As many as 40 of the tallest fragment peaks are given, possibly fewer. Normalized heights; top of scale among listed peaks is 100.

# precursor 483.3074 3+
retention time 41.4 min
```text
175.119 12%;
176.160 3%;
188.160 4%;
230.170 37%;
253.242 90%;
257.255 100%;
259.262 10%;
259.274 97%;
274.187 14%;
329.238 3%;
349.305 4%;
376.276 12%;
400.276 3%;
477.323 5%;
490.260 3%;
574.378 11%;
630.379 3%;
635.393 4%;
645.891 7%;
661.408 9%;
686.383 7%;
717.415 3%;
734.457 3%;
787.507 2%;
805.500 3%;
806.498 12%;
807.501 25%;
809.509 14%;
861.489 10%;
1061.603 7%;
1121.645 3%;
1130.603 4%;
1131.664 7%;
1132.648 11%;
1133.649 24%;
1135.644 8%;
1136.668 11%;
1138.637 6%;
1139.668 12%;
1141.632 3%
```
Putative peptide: (tmt)-K(tmt)AESPTK(tmt)
Estimated confidence: highly likely, 90%
Next best: none
PTMs: a TMT 6/10/11-plex tag on the N-terminus, a TMT 6/10/11-plex tag on K1 and a TMT 6/10/11-plex tag on K7
Elemental formula: C56[13C]12H117N12[15N]3O18
Precursor error: -0.8 ppm
Protein match: Uncharacterized protein (MGAL_10B038214, A0A8B6CNY4)
Protein's organism: Mytilus galloprovincialis
Matched peaks:
230.170: intact tag
376.276: y1
477.323: y2
574.378: y3
661.408: y4
787.507: b3
861.489: y6

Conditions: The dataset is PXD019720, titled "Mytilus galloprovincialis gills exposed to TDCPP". Sample species: Mytilus galloprovincialis. Sample details: run type: fraction series; material: gills; mixed conditions: control, solvent control (acetone) and TDCPP 10 µg/L at 7 and 28 days; extract: high pH reversed-phase peptide fraction; fraction: fraction 5. The peptides result from digestion with trypsin. Spectra from LTQ Orbitrap Elite.